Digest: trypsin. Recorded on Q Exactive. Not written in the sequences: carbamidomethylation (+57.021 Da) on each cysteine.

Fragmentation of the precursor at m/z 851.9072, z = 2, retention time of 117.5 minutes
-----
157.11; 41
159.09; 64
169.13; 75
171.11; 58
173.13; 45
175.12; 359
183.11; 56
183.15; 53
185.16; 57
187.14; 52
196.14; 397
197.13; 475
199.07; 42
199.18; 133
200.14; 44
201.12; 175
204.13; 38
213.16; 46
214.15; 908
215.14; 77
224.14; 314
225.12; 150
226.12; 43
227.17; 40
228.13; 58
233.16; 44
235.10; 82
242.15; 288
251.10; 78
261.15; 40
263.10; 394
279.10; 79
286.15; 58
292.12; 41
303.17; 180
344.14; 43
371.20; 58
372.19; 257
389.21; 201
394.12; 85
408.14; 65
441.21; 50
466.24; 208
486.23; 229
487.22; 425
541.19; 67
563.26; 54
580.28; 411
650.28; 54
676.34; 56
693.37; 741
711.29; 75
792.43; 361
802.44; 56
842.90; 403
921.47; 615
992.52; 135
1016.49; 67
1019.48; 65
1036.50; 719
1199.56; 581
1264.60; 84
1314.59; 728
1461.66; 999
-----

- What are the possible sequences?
  QLFDYDEVLNYQR
Confidence: very high, 99%

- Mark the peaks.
  y1-18 = 157.11; y1 = 175.12; VL-28 internal = 185.16; LN-28 internal = 200.14; VL internal = 213.16; a2 = 214.15; b2-18 = 224.14; b2-17 = 225.12; LN internal = 228.13; FD-28 internal = 235.10; b2 = 242.15; DY-28 internal = 251.10; FD internal = 263.10; DY internal = 279.10; y2-17 = 286.15; y2 = 303.17; DEV internal = 344.14; b3-17 = 372.19; b3 = 389.21; DYD internal = 394.12; YDE internal = 408.14; y3 = 466.24; b4-18 = 486.23; b4-17 = 487.22; FDYD internal = 541.19; y4-17 = 563.26; y4 = 580.28; b5-17 = 650.28; y5-17 = 676.34; y5 = 693.37; y6 = 792.43; precursor-18^2+ = 842.90; y7 = 921.47; y8-17 = 1019.48; y8 = 1036.50; y9 = 1199.56; y10 = 1314.59; y11 = 1461.66

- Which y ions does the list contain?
  y1, y2, y3, y4, y5, y6, y7, y8, y9, y10 and y11.

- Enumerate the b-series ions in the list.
  b2 and b3.

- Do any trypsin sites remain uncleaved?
  Count: 0.